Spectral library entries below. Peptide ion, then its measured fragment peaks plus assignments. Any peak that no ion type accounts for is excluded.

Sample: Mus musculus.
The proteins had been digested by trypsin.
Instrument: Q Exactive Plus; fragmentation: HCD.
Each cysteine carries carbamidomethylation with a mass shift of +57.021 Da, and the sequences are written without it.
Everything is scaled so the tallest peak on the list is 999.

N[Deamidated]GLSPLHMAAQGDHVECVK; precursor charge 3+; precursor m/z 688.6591
147.113 = 931 "y1" / 171.113 = 312 "int GL" / 173.056 = 361 "b2" / 173.128 = 468 "int LS-CO" / 185.093 = 257 "int SP" / 201.123 = 664 "int LS" / 258.145 = 999 "a3" / 269.106 = 486 "int HM" / 286.140 = 577 "b3" / 345.177 = 533 "a4"
348.203 = 607 "int PLH" / 355.161 = 475 "b4-H2O" / 373.172 = 687 "b4" / 386.194 = 501 "y6++" / 406.212 = 479 "y3" / 479.245 = 352 "int PLHM" / 535.253 = 838 "y4" / 550.281 = 286 "int PLHMA" / 593.614 = 296 "y16+++" / 634.320 = 783 "y5"
672.805 = 458 "y12++" / 741.335 = 953 "y13++" / 771.376 = 633 "y6" / 846.404 = 990 "y15++" / 886.407 = 285 "y7" / 889.926 = 579 "y16++" / 943.431 = 766 "y8" / 1142.523 = 552 "y10" / 1213.562 = 880 "y11" / 1344.602 = 682 "y12"
Confidence: 95%

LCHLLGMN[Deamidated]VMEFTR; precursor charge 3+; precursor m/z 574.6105
120.081 = 597 "immonium F" / 158.092 = 96 "y1-NH3" / 175.119 = 443 "y1" / 406.210 = 74 "y3-NH3" / 411.182 = 269 "b3" / 423.235 = 386 "y3" / 496.268 = 69 "a4" / 524.266 = 135 "b4" / 552.277 = 533 "y4" / 637.345 = 133 "b5"
683.318 = 999 "y5" / 774.366 = 150 "b13++" / 897.417 = 87 "y7" / 940.445 = 74 "b8"
Confidence: 98%